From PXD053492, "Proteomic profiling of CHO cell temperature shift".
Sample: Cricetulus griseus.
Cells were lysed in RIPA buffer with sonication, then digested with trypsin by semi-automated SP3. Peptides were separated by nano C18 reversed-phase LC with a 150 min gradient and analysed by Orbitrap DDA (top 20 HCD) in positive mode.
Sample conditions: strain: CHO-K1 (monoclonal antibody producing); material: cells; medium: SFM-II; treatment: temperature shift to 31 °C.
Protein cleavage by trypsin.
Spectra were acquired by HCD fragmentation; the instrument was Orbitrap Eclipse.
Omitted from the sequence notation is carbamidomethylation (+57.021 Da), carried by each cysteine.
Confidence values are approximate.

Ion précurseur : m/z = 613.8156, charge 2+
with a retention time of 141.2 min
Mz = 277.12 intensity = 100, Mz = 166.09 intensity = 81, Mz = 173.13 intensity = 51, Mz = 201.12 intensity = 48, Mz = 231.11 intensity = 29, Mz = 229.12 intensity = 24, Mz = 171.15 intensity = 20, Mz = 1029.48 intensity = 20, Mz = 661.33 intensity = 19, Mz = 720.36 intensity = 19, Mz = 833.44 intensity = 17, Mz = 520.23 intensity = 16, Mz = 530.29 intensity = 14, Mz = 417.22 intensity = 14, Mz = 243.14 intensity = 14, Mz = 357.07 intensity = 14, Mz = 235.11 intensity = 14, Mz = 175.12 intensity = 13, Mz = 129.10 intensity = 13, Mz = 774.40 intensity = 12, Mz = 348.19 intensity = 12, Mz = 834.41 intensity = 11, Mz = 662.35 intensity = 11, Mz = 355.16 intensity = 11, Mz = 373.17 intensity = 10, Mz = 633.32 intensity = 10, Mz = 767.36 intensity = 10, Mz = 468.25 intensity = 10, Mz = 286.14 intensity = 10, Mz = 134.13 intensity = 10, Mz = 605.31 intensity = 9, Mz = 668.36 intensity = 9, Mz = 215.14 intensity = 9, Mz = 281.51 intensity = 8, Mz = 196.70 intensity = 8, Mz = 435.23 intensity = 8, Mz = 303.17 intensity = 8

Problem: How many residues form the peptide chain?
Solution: A total of 11 residues.

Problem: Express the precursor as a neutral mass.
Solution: Mass (neutral) 1225.617 Da, computed as (m/z − 1.00728) × 2.

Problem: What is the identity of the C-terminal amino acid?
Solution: Phenylalanine, F.

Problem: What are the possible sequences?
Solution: SLFSLGDIVEF (0.99)

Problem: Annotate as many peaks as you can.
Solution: y1 (166.09), a2 (173.13), b2 (201.12), internal-DI (229.12), internal-FS (235.11), y2-H2O (277.12), internal-LGD (286.14), b3 (348.19), internal-SLGD (373.17), b4-H2O (417.22), b4 (435.23), b5-H2O (530.29), precursor-NH3++ (605.31), b7 (720.36), y7-H2O (774.40), b8 (833.44)

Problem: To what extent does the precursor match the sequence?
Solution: The calculated m/z is 613.8188, so the error is -5.2 ppm.

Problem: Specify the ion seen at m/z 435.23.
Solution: You are looking at b4 at m/z 435.23, which corresponds to the first 4 residues (SLFS), charge 1+.

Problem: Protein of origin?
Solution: Complement component receptor 1-like protein (Cr1l, A0A9J7G080), residues 253 to 263.

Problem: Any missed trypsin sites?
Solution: There are none.